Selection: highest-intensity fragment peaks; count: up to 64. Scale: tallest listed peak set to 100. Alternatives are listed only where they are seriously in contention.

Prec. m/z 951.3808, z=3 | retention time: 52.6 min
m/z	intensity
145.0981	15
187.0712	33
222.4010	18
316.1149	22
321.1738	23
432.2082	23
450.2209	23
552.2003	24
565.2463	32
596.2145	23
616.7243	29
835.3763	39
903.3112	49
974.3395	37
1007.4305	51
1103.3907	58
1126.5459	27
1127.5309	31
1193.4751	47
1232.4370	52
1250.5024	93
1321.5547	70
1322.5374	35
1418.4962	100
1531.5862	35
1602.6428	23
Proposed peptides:
1. YH[Carbamidomethyl]EEGDDAEEGEIAGGEGDGNVDESSK - doubtful
2. [Carbamidomethyl]-YHEEGDDAEEGEIAGGEGDGNVDESSK - doubtful
3. YHE[Carbamidomethyl]EGDDAEEGEIAGGEGDGNVDESSK - doubtful
4. YHEE[Carbamidomethyl]GDDAEEGEIAGGEGDGNVDESSK - doubtful
The site of the modification is ambiguous.
Ions assigned (top candidate):
321.1738,y3
450.2209,y4
565.2463,y5
835.3763,y8
1007.4305,y10
1193.4751,y12
1250.5024,y13
1321.5547,y14
903.3112,b7
974.3395,b8
1103.3907,b9
552.2003,b9^2+
1232.4370,b10
616.7243,b10^2+
1418.4962,b12
1531.5862,b13
1602.6428,b14
432.2082,y4-H2O
187.0712,internal-EG
316.1149,internal-EEG

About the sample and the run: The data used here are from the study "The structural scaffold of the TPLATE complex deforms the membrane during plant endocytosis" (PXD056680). Organism: Arabidopsis thaliana. Protease: trypsin.